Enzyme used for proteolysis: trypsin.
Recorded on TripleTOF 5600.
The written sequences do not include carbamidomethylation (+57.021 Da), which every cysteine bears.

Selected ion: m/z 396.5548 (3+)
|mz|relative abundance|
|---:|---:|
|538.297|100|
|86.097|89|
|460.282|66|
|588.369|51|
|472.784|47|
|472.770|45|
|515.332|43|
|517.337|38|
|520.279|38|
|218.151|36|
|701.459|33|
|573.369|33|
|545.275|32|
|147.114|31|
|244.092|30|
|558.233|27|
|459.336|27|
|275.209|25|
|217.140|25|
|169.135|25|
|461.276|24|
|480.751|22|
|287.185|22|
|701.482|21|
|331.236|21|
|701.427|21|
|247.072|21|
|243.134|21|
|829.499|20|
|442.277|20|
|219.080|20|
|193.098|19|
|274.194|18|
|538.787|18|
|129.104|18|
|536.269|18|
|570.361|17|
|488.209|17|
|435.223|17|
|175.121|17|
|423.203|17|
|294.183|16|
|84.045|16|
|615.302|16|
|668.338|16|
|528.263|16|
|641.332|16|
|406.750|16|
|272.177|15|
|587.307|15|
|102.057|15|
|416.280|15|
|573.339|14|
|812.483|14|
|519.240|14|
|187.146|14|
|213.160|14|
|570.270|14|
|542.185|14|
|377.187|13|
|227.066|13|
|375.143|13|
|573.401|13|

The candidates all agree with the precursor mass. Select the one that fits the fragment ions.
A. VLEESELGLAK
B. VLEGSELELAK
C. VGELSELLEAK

Option B. Ion matches (b and y): 4 for A, 8 for B and 6 for C.

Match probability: 99%
Assignments: {"84.045": "Imm-E-H2O", "86.097": "Imm-L/I", "102.057": "Imm-E", "129.104": "y1-H2O", "147.114": "y1", "213.160": "b2", "218.151": "y2", "287.185": "y5^2+", "331.236": "y3", "460.282": "y4", "573.369": "y5", "587.307": "a6", "615.302": "b6"}